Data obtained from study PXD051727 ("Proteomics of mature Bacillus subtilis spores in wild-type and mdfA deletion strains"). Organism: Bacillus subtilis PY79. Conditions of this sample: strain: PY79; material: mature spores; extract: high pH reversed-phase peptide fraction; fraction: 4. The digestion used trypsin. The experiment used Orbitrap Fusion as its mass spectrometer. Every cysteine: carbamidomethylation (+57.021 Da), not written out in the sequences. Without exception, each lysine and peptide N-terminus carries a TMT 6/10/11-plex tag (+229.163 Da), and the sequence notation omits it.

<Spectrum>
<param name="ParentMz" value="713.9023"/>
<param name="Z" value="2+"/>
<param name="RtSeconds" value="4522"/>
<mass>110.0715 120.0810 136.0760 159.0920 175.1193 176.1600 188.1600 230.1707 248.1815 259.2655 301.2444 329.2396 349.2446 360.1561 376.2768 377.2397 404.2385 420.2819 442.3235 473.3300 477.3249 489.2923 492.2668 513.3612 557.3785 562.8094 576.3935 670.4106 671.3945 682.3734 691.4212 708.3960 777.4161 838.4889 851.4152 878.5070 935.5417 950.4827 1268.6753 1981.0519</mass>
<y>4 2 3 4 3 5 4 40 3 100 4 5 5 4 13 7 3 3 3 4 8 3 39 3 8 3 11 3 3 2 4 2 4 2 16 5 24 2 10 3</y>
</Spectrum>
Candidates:
#1 FDPFDVTK (confident)
Modified residues: only the fixed ones
Formula: C62[13C]8H105N11[15N]2O18
Calculated monoisotopic mass: 1425.7910 Da
Error: -0.6 ppm
Share of listed intensity explained: 48%
Bonds covered: 7 of 7
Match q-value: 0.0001
Species: Bacillus subtilis
Order not fixed by the main ion series: none
Peak annotations: 376.2768 (y1+); 477.3249 (y2+); 576.3935 (y3+); 691.4212 (y4+); 838.4889 (y5+); 935.5417 (y6+); 377.2397 (b1+); 492.2668 (b2+); 851.4152 (b5+); 950.4827 (b6+); 349.2446 (a1+); 360.1561 (int. DPF); 120.0810 (immonium F); 230.1707 (whole tag)